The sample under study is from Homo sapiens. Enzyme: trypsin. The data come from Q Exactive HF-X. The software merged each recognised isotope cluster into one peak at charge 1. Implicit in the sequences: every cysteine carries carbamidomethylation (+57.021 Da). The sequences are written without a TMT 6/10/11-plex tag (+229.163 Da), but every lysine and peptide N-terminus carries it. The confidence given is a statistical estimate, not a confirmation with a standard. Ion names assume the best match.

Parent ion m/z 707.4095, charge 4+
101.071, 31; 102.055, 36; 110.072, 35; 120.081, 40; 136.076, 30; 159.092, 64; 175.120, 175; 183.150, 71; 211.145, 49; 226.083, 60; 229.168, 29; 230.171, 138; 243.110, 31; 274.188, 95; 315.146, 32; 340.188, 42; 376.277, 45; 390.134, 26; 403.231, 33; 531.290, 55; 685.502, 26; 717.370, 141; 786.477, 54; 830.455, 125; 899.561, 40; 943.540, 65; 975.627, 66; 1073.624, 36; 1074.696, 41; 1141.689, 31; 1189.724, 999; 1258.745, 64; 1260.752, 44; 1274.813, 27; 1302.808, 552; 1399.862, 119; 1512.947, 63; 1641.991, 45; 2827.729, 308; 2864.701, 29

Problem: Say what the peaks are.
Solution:
ion	m/z
y1 +R	175.120
y3 +ID	403.231
y4 +Q	531.290
y5 +W	717.370
y6 +L	830.455
y7 +L	943.540
b5	975.627
b6 +V	1074.696
b7 +D	1189.724
b8 +L	1302.808
b9 +P	1399.862
b10 +I	1512.947
b11 +E	1641.991
a8	1274.813
internal LP-CO	183.150
internal LP	211.145
internal NQ	243.110
internal WQ	315.146
internal PIE	340.188
Q immonium	101.071
E immonium	102.055
W immonium	159.092
intact tag	230.171

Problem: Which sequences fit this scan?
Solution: VKTSTVDLPIENQLLWQIDR
Match confidence: confident, 99%
Alternative assignments: none

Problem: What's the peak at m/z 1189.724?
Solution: m/z 1189.724 is b7: the first 7 residues (VKTSTVD), charge 1+.

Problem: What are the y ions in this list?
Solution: y1, y3, y4, y5, y6 and y7.

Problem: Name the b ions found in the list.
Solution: b5, b6, b7, b8, b9, b10 and b11.

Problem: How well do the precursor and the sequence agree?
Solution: The calculated m/z is 707.4087, so the error is +1.1 ppm.